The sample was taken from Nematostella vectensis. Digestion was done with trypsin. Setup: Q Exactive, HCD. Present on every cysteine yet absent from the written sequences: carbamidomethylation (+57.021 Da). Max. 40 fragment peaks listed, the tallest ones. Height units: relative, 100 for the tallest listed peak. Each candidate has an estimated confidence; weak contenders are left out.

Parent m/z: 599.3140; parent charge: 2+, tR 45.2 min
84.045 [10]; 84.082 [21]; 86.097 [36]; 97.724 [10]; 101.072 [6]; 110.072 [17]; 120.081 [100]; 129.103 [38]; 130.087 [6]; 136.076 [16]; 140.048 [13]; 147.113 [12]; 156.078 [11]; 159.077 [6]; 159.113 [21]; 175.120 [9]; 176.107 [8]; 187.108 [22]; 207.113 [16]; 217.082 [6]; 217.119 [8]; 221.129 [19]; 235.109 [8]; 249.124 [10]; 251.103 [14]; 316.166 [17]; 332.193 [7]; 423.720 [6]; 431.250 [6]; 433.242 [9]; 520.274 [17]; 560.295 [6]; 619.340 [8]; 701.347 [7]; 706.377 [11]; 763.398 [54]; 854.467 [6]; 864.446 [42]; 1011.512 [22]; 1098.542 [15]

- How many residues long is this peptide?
  Residue count: 12.

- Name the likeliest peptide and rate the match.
  VSFTGSVSTGQK (prob. 99%)

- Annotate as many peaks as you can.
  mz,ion
84.045,immonium Q-NH3
84.082,immonium K-NH3
101.072,immonium Q
120.081,immonium F
129.103,y1-H2O+
130.087,y1-NH3+
147.113,y1+
159.077,int. TG
159.113,a2+
187.108,b2+
207.113,int. SF-CO
221.129,int. FT-CO
235.109,int. SF
249.124,int. FT
316.166,b3-H2O+
332.193,y3+
423.720,y9-H2O++
433.242,y4+
520.274,y5+
619.340,y6+
706.377,y7+
763.398,y8+
864.446,y9+
1011.512,y10+
1098.542,y11+

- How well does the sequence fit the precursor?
  Referenced to the computed m/z of 599.3091, the error is +8.1 ppm.